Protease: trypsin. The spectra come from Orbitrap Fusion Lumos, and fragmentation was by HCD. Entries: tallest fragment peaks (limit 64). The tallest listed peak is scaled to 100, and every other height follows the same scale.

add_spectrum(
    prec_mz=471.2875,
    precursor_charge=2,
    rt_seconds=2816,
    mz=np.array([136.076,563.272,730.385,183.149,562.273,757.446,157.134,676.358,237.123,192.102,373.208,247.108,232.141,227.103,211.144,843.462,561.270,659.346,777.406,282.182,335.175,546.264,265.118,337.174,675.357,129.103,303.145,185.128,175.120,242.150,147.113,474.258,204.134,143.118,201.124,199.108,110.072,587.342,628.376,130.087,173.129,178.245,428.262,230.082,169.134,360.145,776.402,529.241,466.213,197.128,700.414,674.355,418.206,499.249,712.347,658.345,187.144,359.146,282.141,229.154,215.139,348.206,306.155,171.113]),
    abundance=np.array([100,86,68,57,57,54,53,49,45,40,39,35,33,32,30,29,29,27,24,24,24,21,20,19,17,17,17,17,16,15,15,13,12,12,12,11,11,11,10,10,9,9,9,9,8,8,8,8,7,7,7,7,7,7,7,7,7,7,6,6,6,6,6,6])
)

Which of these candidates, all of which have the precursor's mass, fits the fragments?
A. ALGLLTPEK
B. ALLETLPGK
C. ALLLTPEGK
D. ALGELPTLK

A

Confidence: firm
Assigned peaks: y_1-H2O (129.103), y_1-NH3 (130.087), y_1 (147.113), a_2 (157.134), b_2 (185.128), b_3 (242.150), y_3 (373.208), y_4 (474.258), y_5 (587.342), y_7 (757.446)